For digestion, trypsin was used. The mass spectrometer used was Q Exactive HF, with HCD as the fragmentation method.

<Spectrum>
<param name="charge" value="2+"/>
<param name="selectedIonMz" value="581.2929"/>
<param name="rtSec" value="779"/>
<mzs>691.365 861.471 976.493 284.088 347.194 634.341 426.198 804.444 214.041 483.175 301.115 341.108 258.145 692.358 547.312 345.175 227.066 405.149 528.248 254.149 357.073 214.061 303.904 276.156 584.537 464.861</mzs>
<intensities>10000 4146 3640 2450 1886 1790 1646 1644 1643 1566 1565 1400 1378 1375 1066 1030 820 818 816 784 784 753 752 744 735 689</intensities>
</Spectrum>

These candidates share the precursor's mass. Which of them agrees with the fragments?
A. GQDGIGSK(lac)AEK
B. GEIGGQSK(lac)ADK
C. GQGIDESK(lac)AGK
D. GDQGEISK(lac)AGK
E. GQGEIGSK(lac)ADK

GQDGIGSK(lac)AEK, candidate A. Ion types: b and y; matched: 10 for A, 0 for B, 2 for C, 3 for D and 1 for E.

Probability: 90%
Fragment ions: y2-H2O at 258.145, y2 at 276.156, b3-NH3 at 284.088, b3 at 301.115, b4-NH3 at 341.108, y3 at 347.194, b6 at 528.248, y4 at 547.312, y5 at 634.341, y6 at 691.365, y7 at 804.444, y8 at 861.471, y9 at 976.493